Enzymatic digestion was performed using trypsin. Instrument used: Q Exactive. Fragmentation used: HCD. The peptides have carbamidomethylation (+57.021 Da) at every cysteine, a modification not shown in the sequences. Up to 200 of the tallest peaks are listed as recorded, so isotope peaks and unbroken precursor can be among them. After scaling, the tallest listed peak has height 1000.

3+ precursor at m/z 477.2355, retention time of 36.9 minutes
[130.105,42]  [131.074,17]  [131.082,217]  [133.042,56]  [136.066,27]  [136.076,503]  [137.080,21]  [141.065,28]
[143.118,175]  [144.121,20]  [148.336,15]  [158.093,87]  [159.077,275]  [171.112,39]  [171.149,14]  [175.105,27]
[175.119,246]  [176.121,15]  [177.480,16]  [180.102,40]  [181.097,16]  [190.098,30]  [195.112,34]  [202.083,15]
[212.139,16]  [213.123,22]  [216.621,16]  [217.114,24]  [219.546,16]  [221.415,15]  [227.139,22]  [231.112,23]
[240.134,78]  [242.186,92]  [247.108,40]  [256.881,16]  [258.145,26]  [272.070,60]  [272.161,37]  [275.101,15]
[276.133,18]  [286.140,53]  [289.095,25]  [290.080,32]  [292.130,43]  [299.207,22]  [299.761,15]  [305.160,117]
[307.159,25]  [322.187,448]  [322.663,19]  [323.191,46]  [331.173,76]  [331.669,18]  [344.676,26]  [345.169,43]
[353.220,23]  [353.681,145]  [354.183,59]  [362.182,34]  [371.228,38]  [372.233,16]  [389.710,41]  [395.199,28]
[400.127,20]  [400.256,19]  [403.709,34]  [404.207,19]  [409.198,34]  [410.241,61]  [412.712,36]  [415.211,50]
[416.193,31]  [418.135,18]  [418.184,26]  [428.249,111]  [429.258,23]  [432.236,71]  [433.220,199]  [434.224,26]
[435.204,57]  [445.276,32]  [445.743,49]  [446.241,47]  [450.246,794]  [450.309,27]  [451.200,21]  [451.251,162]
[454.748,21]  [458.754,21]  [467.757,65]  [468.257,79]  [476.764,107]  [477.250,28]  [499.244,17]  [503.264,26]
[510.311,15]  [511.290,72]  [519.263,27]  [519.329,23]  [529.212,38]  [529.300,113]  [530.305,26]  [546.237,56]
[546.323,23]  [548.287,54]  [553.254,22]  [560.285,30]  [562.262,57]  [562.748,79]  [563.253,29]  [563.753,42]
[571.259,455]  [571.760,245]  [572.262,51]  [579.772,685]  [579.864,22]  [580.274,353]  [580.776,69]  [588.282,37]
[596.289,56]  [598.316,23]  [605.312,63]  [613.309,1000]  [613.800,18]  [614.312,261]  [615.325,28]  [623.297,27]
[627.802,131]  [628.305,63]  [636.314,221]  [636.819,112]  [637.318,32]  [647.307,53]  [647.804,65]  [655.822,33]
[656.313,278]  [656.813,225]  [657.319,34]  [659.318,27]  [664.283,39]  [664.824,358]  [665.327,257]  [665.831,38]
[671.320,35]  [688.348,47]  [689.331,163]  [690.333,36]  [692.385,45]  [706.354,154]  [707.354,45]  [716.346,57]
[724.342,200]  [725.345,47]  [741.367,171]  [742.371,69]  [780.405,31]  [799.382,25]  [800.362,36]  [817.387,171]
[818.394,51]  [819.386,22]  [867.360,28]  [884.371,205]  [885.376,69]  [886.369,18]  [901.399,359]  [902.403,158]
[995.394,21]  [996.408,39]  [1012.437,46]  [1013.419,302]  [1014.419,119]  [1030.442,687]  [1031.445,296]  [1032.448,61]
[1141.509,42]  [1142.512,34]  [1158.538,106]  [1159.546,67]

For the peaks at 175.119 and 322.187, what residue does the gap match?
Gap 147.068: phenylalanine (F), residue mass 147.068.

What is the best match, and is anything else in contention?
TGIKECQYQFR
Confidence: firm, 99%

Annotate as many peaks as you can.
613.309 (y4); 450.246 (y3); 1030.442 (y7); 579.772 (y8++); 136.076 (imm(Y)); 571.259 (y8-NH3++); 322.187 (y2); 901.399 (y6); 664.824 (y10++); 580.274 (y8++ iso1); 1013.419 (y7-NH3); 1031.445 (y7 iso1); 656.313 (y10-NH3++); 159.077 (b2); 614.312 (y4 iso1); 665.327 (y10++ iso1); 175.119 (y1); 571.760 (y8-NH3++ iso1); 656.813 (y10-NH3++ iso1); 636.314 (y9++); 131.082 (a2); 884.371 (y6-NH3); 724.342 (y5-NH3); 433.220 (y3-NH3); 143.118 (internal-GI-CO); 741.367 (y5); 817.387 (b7); 689.331 (b6); 451.251 (y3 iso1); 902.403 (y6 iso1); 627.802 (y9-NH3++); 1014.419 (y7-NH3 iso1); 305.160 (y2-NH3); 529.300 (b5); 636.819 (y9++ iso1); 428.249 (internal-GIKE); 1158.538 (y8); 242.186 (internal-IK); 158.093 (y1-NH3); 240.134 (internal-KE-H2O); 511.290 (b5-H2O); 432.236 (y3-H2O); 742.371 (y5 iso1); 885.376 (y6-NH3 iso1); 580.776 (y8++ iso2); 1159.546 (y8 iso1); 628.305 (y9-NH3++ iso1); 1032.448 (y7 iso2); 272.070 (internal-EC-H2O); 596.289 (y4-NH3); 546.237 (internal-KECQ); 133.042 (imm(C(cam))); 818.394 (b7 iso1); 572.262 (y8-NH3++ iso2); 725.345 (y5-NH3 iso1); 1012.437 (y7-H2O); 323.191 (y2 iso1); 292.130 (internal-QY); 345.169 (b6++); 1141.509 (y8-NH3); 171.112 (internal-GI); 371.228 (internal-IKE); 665.831 (y10++ iso2); 272.161 (b3); 690.333 (b6 iso1); 800.362 (b7-NH3); 671.320 (b6-H2O); 409.198 (b7++); 657.319 (y10-NH3++ iso2); 1142.512 (y8-NH3 iso1); 655.822 (y10-H2O++); 637.318 (y9++ iso2); 290.080 (internal-EC); 141.065 (b2-H2O); 434.224 (y3-NH3 iso1); 258.145 (internal-KE); 530.305 (b5 iso1); 289.095 (internal-CQ); 307.159 (y4++); 799.382 (b7-H2O); 217.114 (y3-NH3++); 353.220 (internal-IKE-H2O); 299.207 (internal-GIK); 137.080 (imm(Y) iso1); 451.200 (y6++); 144.121 (internal-GI-CO iso1); 400.256 (b4); 276.133 (internal-QF); 372.233 (internal-IKE iso1); 176.121 (y1 iso1)

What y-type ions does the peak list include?
y1, y2, y3, y4, y5, y6, y7, y8, y9 and y10.

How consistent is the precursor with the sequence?
The mass error is +1.9 ppm, as the calculated m/z is 477.2346.

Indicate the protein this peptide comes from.
Protein Wnt-5a (Wnt5a, P22725), residues 99 to 109.

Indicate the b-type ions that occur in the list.
b2, b3, b4, b5, b6 and b7.